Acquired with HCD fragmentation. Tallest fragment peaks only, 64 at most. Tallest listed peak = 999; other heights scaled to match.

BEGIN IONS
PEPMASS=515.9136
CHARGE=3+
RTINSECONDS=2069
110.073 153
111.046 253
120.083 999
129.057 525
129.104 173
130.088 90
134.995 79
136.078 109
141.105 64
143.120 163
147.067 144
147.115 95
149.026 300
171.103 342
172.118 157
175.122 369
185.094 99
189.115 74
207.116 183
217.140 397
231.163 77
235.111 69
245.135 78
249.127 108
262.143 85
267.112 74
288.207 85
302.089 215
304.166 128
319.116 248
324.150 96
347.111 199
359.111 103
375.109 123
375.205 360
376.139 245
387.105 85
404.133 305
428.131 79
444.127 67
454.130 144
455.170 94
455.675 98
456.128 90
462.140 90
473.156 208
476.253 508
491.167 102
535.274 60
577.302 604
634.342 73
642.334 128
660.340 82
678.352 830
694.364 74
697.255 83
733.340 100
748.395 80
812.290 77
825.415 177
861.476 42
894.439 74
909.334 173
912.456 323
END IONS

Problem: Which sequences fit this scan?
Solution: TERGYNFTTTAER
Conf.: 0.90

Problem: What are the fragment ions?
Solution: 120.083 = Imm-F, 136.078 = Imm-Y, 175.122 = y(1), 304.166 = y(2), 375.205 = y(3), 476.253 = y(4), 577.302 = y(5), 660.340 = y(6)-H2O, 678.352 = y(6), 825.415 = y(7)

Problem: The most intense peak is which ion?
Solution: The signal at m/z 120.083 corresponds to Imm-F, namely the immonium ion of phenylalanine.